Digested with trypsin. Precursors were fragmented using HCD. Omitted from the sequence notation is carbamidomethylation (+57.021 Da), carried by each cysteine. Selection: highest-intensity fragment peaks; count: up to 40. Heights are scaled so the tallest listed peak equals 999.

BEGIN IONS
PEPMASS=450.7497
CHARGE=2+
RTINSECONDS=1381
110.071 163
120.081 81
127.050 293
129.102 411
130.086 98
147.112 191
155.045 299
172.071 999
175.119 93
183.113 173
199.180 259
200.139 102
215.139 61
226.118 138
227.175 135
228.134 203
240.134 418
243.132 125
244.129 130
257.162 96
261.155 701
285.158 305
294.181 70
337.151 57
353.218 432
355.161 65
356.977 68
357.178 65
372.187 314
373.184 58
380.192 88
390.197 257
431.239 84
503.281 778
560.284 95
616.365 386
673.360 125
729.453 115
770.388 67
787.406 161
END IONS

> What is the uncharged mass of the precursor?
By the relation M = (m/z − 1.00728) × 2, M is 899.485 Da.

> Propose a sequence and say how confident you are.
LNIEHFK (high)

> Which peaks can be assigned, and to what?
{"y1+": 147.112, "y2+": 294.181, "y3+": 431.239, "y4+": 560.284, "y5+": 673.360, "y6+": 787.406, "b2+": 228.134, "y1-H2O+": 129.102, "y1-NH3+": 130.086, "y6-NH3+": 770.388, "a2+": 200.139, "H immonium": 110.071, "F immonium": 120.081}

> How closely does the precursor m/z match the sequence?
Theoretical m/z 450.7505; mass error -1.8 ppm.

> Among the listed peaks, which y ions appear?
y1, y2, y3, y4, y5 and y6.